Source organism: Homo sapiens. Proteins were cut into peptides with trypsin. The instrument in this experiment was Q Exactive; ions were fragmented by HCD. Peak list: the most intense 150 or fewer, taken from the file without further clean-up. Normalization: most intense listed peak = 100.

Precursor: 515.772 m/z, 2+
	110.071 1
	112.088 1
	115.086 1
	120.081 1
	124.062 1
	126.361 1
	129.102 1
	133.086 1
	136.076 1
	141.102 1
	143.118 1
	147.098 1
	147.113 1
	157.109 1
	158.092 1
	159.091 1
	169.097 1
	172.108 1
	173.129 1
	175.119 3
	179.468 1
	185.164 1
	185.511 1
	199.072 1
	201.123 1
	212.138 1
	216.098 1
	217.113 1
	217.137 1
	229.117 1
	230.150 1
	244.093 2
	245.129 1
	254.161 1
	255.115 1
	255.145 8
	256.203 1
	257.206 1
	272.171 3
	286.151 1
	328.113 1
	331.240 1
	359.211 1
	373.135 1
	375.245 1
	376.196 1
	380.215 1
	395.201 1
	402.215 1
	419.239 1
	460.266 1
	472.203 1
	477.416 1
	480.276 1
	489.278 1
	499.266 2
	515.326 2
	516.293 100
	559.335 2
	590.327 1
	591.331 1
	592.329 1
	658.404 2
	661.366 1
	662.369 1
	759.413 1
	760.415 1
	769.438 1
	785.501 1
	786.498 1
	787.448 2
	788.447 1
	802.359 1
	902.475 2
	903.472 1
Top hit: [Carbamidomethyl]-ADEVVWVR [highly likely, 85%]
Modifications: carbamidomethylation on the N-terminus
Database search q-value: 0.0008
Source protein: Aspartate--tRNA ligase, cytoplasmic (DARS1, P14868)
Taxon: Homo sapiens
Measured neutral mass: 1029.529 Da
Order not fixed by the main ion series: W6-V7
What each peak is: 112.088 imm R-NH3, 157.109 y1-H2O+, 158.092 y1-NH3+, 159.091 imm W, 175.119 y1+, 216.098 a2+, 244.093 b2+, 373.135 b3+, 460.266 y3+, 472.203 b4+, 559.335 y4+, 658.404 y5+, 769.438 y6-H2O+, 787.448 y6+, 788.447 y6+ iso1, 902.475 y7+, 903.472 y7+ iso1